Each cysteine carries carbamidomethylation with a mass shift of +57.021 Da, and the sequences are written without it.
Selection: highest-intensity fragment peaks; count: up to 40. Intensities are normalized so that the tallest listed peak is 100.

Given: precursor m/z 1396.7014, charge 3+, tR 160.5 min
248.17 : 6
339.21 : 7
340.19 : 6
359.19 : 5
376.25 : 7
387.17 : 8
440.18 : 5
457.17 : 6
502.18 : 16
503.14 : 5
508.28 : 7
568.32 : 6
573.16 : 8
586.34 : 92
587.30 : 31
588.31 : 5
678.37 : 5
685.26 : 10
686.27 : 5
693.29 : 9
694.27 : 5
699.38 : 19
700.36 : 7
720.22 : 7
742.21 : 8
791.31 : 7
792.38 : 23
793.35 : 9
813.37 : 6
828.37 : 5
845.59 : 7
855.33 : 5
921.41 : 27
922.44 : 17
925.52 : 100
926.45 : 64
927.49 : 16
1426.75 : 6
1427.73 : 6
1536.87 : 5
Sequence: GLSHLGQVEPVPW[Dioxidation]ADAFAGPEDDLDLGPFSLPELPLQTK (speculative)
Neutral mass: 4187.082 Da
Peak identities:
- 925.52: y_8
- 586.34: y_5
- 926.45: y_8 isotope
- 587.30: y_5 isotope
- 921.41: b_9
- 792.38: b_8
- 699.38: y_6
- 922.44: b_9 isotope
- 685.26: y_12 2+
- 693.29: b_7
- 793.35: b_8 isotope
- 376.25: y_3
- 508.28: b_5
- 700.36: y_6 isotope
- 845.59: b_16 2+
- 1427.73: y_13 isotope
- 248.17: y_2
- 1426.75: y_13
- 568.32: y_5-H2O
- 359.19: y_3-NH3
- 694.27: b_7 isotope

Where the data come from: Digestion was done with trypsin. The experiment used HCD for fragmentation. MS2 resolution: low (0.5 m/z tolerance).